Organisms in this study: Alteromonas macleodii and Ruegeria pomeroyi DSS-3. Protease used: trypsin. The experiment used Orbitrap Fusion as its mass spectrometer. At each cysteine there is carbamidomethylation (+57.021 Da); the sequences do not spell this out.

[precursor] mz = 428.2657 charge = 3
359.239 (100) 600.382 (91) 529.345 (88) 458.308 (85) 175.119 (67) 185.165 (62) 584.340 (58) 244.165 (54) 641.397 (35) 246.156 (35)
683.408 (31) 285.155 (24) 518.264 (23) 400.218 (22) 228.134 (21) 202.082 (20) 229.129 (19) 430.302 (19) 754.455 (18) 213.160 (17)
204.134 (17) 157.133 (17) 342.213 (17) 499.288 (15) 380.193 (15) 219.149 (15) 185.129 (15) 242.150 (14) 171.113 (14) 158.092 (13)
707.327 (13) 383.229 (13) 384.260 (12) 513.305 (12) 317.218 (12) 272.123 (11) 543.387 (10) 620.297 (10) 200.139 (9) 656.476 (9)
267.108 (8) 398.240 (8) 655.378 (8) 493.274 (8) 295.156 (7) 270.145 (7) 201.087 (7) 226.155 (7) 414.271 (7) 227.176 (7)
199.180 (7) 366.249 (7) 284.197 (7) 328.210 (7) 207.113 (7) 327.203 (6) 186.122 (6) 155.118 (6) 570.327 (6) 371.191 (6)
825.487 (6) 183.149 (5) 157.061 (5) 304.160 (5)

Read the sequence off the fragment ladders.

With a charge of 3+, the precursor at m/z 428.2657 amounts to 1281.775 Da as a neutral molecule.

y-ion series, C-terminus onward, starting at 19.018 (water plus a proton):
y1 175.119: +156.101 = R
y2 246.156: +71.037 = A
y3 359.239: +113.083 = L/I
y4 458.308: +99.069 = V
y5 529.345: +71.037 = A
y6 600.382: +71.037 = A
Remainder from the last y ion to MH+: 682.40 = an unread stretch

In the b series, reading runs from the N-terminus and begins at a proton (1.007):
b2 185.129: +184.122 = maybe A + L/I; order not shown
b4 384.260: +199.131 = maybe A + K; order not shown
b5 513.305: +129.045 = E
b6 584.340: +71.035 = A
b7 683.408: +99.068 = V
b9 825.487: +142.079 = a gap consistent with A + A

These singly charged ions give only part of the sequence: (184.122 Da)(199.131 Da)EAVAAVLAR. L is written for L/I.

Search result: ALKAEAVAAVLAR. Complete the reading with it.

184.122 = AL (calculated 184.121)
199.131 = KA (calculated 199.132)
The peptide's calculated mass is 1281.777 Da.

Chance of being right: 0.99
Interpreted peaks: 359.239: y3, 600.382: y6, 529.345: y5, 458.308: y4, 175.119: y1, 185.165: VL-28 internal, 584.340: b6, 246.156: y2, 683.408: b7, 400.218: KAEA internal, 229.129: y2-17, 213.160: VL internal, 157.133: a2, 185.129: b2, 242.150: AVA internal, 171.113: AV internal, 158.092: y1-17, 384.260: b4, 513.305: b5, 272.123: AEA internal, 200.139: KA internal, 201.087: AE internal, 366.249: b4-18, 284.197: AVL internal, 371.191: AEAV internal, 825.487: b9